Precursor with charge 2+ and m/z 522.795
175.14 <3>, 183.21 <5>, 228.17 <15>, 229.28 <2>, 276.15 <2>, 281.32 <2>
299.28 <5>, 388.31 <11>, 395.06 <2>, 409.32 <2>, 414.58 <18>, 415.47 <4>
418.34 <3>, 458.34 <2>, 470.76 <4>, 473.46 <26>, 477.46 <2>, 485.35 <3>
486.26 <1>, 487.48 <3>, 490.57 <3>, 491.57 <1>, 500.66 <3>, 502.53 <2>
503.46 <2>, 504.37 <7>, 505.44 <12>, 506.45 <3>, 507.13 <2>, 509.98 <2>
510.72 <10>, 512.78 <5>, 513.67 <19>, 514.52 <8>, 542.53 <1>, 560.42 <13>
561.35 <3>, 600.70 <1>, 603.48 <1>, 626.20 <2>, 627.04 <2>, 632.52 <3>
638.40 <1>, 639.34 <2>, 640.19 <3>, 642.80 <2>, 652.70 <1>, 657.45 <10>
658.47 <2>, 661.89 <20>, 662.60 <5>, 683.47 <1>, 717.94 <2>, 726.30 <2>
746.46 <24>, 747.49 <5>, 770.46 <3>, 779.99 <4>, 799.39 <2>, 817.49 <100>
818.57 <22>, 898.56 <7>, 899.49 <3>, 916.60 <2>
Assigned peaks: 228.17 = b2; 299.28 = b3; 388.31 = y3; 473.46 = y8(2+); 503.46 = y4; 513.67 = precursor-H2O(2+); 560.42 = y5; 561.35 = y5 iso1; 657.45 = b6; 658.47 = b6 iso1; 746.46 = y6; 747.49 = y6 iso1; 770.46 = b7; 817.49 = y7; 818.57 = y7 iso1; 898.56 = b8; 899.49 = b8 iso1
Peptide candidates:
1. VKAWGDIQK 0.99
Molecular formula: C48H77N13O13; Theoretical neutral mass: 1043.5764 Da; Matched intensity: 61%; Backbone bonds with an ion: 8 of 8; Order not shown by the fragments: none

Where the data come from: Taxon: Magallana gigas. Proteins were proteolysed with trypsin. Fragmented by CID. Fragment tolerance: 0.5 m/z.